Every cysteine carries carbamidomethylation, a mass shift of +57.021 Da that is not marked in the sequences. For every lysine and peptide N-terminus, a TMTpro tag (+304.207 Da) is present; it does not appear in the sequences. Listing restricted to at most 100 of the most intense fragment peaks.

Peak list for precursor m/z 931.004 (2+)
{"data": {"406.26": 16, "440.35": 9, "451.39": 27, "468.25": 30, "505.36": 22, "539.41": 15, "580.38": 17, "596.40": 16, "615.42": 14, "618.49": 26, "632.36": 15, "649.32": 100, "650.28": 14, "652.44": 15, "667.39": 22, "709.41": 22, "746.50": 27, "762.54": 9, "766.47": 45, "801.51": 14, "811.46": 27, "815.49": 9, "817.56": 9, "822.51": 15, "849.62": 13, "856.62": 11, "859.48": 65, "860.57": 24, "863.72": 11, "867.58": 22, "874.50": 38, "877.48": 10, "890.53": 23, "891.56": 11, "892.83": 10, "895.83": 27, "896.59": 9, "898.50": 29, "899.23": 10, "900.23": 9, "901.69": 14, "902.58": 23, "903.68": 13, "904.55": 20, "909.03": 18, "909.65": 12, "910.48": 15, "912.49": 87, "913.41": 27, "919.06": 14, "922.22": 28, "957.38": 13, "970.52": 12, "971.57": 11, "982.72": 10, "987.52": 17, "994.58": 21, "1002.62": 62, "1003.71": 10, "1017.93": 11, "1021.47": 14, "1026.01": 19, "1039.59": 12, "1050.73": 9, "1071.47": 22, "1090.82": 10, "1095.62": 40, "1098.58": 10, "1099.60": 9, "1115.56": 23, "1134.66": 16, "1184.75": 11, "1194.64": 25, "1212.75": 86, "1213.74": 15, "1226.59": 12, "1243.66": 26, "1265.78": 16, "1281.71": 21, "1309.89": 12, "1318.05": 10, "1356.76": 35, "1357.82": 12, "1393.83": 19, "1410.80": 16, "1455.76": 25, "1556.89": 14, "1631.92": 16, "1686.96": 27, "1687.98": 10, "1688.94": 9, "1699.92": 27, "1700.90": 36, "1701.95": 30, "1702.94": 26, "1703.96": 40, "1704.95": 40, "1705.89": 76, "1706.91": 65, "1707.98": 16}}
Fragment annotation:
649.32	y5
762.54	y6 +I
859.48	y7 +P
987.52	y8 +Q
1115.56	y9 +Q
1243.66	y10 +Q
1356.76	y11 +L
1455.76	y12 +V
406.26	b1 +T
505.36	b2 +V
618.49	b3 +L
746.50	b4 +Q
874.50	b5 +Q
1002.62	b6 +Q
1212.75	b8 +PI
1309.89	b9 +P
1686.96	b12 +MMD
970.52	y8-NH3
1098.58	y9-NH3
1226.59	y10-NH3
856.62	b5-H2O
922.22	precursor-H2O++
650.28	y5 isotope
860.57	y7 isotope
1003.71	b6 isotope
1213.74	b8 isotope
1357.82	y11 isotope
1687.98	b12 isotope
ID: TVLQQQPIPMMDR
Confidence: almost certain, 99%
Could also be: n/a
Elemental formula: C74[13C]7H138N20[15N]2O23S2
Explained intensity: 34%
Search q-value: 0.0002
Source protein: Cone cGMP-specific 3',5'-cyclic phosphodiesterase subunit alpha' (PDE6C, P51160)
Stretches of unproven order: M10-D12

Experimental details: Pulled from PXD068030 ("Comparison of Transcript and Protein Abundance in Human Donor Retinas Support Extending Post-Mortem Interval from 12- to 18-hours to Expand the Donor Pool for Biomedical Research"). The sample originates from Homo sapiens. Conditions of this sample: material: retina (macular punch inferior to fovea); mixed in multiplex: post-mortem interval 12 h and 18 h, 7 donors; fraction: high pH fraction 27% acetonitrile. Proteolysis: trypsin. Mass spectrometer Orbitrap Eclipse, fragmentation CID. MS2 resolution: low (0.5 m/z tolerance).